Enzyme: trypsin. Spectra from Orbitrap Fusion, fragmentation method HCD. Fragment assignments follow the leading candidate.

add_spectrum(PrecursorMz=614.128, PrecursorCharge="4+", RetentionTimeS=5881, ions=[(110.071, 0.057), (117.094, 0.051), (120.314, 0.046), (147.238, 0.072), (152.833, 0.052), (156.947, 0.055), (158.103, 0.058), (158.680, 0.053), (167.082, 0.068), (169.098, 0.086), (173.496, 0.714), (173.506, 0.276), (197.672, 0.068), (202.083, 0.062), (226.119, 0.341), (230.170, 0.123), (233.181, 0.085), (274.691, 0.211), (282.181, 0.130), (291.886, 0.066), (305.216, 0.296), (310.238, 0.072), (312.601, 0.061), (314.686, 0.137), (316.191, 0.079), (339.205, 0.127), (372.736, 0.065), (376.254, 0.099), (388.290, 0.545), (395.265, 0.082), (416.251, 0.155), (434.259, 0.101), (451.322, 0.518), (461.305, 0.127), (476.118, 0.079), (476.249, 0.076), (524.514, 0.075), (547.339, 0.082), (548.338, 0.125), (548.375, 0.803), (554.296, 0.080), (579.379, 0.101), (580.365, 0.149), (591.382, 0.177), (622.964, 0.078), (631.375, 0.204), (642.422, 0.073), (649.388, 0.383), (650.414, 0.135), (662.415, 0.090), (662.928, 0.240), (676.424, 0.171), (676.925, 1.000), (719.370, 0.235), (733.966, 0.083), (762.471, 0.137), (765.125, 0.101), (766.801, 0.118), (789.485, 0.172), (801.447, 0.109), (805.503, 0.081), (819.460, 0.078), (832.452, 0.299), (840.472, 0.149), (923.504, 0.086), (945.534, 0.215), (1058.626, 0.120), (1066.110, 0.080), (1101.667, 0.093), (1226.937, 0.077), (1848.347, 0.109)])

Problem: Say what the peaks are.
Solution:
m/z 451.322: y1
m/z 548.375: y2
m/z 274.691: y2 2+
m/z 662.415: y3
m/z 1101.667: y7
m/z 376.254: b1
m/z 548.338: b3
m/z 649.388: b4
m/z 762.471: b5
m/z 676.925: b8 2+
m/z 789.485: b10 2+
m/z 631.375: b4-H2O
m/z 339.205: internal PQI
m/z 554.296: internal PQITN
m/z 591.382: internal SAK(tmtpro)
m/z 305.216: tag ion

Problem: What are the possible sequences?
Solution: (tmtpro)-ATATISAK(tmtpro)PQITNPK(tmtpro), probability 0.99

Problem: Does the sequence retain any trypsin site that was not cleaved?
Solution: Count: 0.

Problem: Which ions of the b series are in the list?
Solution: b1, b3, b4, b5, b8 and b10.

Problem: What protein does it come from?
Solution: WW domain-binding protein 11 (Wbp11, Q923D5), residues 558 to 572.